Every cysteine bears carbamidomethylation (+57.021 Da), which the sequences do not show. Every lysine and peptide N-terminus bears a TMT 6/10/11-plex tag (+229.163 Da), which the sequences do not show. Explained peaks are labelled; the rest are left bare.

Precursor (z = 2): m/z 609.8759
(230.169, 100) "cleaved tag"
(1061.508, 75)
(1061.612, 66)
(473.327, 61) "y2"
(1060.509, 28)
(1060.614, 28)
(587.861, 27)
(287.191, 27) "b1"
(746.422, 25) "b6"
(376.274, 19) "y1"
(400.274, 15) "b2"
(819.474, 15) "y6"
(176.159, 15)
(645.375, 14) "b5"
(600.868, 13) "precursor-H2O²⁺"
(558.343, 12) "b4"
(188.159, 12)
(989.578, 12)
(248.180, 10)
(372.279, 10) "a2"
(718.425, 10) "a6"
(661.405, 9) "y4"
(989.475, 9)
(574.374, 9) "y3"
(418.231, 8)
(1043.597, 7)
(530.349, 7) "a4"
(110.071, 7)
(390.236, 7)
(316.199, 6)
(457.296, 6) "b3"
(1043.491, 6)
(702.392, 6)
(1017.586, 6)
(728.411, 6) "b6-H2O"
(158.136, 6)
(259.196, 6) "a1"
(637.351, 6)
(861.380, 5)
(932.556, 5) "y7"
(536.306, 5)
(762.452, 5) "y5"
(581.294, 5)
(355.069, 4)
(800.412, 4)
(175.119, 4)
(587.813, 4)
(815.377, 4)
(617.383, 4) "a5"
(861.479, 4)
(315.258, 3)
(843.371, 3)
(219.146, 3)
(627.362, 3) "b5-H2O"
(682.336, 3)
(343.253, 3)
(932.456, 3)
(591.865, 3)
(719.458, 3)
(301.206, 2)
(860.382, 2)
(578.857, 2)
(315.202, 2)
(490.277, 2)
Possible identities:
- GLGTSTPK - near certain
Chemical formula: C48[13C]8H97N11[15N]2O16
Monoisotopic mass: 1217.7385 Da
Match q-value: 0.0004
Organism: Nematostella vectensis
Measured neutral mass: 1217.737 Da
Order not shown by the fragments: none

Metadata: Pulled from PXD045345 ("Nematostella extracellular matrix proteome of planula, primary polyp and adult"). This one is from Nematostella vectensis. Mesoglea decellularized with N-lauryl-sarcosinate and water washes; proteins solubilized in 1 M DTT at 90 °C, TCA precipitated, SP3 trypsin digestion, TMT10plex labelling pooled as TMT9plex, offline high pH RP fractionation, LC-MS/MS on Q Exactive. The sample: material: decellularized mesoglea (extracellular matrix). Enzyme used for proteolysis: trypsin. Instrument = Q Exactive.